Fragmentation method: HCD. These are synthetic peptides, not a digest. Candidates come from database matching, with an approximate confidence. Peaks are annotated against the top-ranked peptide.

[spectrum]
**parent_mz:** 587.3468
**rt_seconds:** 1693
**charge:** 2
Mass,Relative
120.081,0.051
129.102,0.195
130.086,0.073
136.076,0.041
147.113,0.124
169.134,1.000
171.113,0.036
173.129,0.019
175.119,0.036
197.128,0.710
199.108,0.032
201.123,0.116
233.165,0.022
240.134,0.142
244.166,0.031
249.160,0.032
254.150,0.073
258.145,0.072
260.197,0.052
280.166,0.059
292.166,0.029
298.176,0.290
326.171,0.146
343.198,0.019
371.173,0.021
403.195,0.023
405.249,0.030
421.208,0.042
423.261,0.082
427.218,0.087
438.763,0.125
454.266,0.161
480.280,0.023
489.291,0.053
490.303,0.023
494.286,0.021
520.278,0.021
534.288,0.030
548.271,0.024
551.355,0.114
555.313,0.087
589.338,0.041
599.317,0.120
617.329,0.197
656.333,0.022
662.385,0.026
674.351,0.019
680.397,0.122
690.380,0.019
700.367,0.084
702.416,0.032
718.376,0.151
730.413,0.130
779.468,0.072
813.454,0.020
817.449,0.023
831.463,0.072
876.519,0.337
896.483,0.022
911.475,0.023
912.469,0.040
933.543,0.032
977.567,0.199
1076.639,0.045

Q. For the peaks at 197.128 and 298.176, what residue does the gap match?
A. The spacing of 101.048 matches threonine (T), whose residue mass is 101.048.

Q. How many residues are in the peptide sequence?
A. Peptide length = 10 residues.

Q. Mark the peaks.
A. y1-H2O (129.102) | y1-NH3 (130.086) | Y immonium (136.076) | y1 (147.113) | a2 (169.134) | int. TP-CO (171.113) | int. VT-CO (173.129) | b2 (197.128) | int. TP (199.108) | int. VT (201.123) | int. EK-H2O (240.134) | int. EK (258.145) | y2 (260.197) | b3-H2O (280.166) | int. KY (292.166) | b3 (298.176) | int. PVE (326.171) | int. EKY-H2O (403.195) | y3-H2O (405.249) | int. EKY (421.208) | y3 (423.261) | int. TPVE (427.218) | y7^2 (438.763) | int. PVEK (454.266) | y8-H2O^2 (480.280) | y8^2 (489.291) | int. VEKY (520.278) | int. EKYI (534.288) | y4 (551.355) | int. PVEKY (617.329) | y5-H2O (662.385) | y5 (680.397) | int. PVEKYI (730.413) | y6 (779.468) | y7 (876.519) | b8-H2O (896.483) | y8 (977.567) | y9 (1076.639)

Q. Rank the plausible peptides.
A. PVTPVEKYIK (prob. 99%)

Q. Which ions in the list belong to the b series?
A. b2 and b3.

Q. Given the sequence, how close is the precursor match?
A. Against the calculated m/z of 587.3475, the error is -1.2 ppm.

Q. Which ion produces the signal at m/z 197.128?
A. m/z 197.128 is identified as b2, representing the first 2 residues (PV), charge 1+.